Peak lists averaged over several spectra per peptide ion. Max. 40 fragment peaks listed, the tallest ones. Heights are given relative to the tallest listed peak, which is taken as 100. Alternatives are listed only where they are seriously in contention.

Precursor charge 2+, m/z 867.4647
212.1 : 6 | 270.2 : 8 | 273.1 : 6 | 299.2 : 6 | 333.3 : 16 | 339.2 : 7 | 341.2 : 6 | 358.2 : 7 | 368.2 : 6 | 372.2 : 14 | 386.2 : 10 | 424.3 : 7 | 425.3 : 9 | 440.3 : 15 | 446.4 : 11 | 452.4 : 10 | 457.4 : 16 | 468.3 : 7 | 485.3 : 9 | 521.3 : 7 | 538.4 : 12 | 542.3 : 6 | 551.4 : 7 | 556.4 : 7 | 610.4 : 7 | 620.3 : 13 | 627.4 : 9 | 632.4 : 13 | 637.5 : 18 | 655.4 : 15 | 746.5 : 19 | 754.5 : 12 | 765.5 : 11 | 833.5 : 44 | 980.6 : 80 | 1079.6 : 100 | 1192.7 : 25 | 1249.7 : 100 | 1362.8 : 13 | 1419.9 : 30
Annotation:
333.3  y2
372.2  b4
446.4  y3
457.4  a5
468.3  b5-NH3
485.3  b5
542.3  b6
627.4  a7
632.4  y5
637.5  b7-H2O
655.4  b7
746.5  y6
754.5  b8
765.5  y14-H2O++
833.5  y7
980.6  y8
1079.6  y9
1192.7  y10
1249.7  y11
1362.8  y12
1419.9  y13
Leading candidate: VSQGLGIVFSNGEIWK, high, 99%
Mods: none
Chemical formula: C80H124N20O23
Explained intensity: 78%
Source protein: Cytochrome P450 2C70 (Cyp2c70, P19225)
Residues the ladder does not order: V1-Q3, G12-E13, W15-K16

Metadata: The sample comes from Rattus norvegicus. Fragmentation method: CID. Fragment m/z values are accurate only to about 0.5.